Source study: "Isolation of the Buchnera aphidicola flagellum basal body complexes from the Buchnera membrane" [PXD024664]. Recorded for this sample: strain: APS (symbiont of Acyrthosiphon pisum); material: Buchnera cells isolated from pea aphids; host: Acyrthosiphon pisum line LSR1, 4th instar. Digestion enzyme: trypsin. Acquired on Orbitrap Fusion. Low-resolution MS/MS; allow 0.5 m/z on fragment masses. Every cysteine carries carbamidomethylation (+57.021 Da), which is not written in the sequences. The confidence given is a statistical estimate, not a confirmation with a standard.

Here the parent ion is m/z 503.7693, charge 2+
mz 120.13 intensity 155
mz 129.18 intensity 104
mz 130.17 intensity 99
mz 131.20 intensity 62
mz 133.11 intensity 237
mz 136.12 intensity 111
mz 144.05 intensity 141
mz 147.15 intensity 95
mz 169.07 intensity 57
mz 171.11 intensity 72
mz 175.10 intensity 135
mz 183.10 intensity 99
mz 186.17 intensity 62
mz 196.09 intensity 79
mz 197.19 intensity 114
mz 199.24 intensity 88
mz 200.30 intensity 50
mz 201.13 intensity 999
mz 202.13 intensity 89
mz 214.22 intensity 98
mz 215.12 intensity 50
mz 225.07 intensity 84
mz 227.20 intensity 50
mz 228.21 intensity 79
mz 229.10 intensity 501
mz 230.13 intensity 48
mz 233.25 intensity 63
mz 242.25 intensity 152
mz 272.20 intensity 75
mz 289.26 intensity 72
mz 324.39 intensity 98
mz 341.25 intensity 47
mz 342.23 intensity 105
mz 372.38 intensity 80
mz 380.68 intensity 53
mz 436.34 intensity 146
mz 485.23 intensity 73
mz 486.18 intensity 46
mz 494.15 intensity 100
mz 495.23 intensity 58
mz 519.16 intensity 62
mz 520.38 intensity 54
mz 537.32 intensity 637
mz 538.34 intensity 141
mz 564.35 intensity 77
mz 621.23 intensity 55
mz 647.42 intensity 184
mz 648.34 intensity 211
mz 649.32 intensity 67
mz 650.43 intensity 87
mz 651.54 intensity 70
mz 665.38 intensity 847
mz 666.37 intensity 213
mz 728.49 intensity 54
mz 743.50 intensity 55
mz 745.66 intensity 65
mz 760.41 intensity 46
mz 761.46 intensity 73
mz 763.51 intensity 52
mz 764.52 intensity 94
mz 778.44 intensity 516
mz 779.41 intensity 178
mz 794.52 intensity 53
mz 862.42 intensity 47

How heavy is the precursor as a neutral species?
(m/z − 1.00728) × 2 = 1005.524 Da.

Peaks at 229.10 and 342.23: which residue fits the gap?
Peak-to-peak difference 113.13; matches leucine or isoleucine (L/I), residue mass 113.08.

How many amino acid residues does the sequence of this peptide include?
Its length is 8 residues.

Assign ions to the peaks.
{"immonium F": 120.13, "y1": 175.10, "a2": 201.13, "b2": 229.10, "y2-17": 272.20, "y2": 289.26, "b3": 342.23, "y3": 436.34, "y4": 537.32, "y4 13C": 538.34, "y5-17": 648.34, "y5-17 13C": 649.32, "y5": 665.38, "y5 13C": 666.37, "y6-18": 760.41, "y6-17": 761.46, "y6": 778.44, "y6 13C": 779.41}

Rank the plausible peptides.
DLLQTFNR
Match confidence: 99%

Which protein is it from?
ATP-dependent RNA helicase DeaD (deaD, P57453), residues 529 to 536.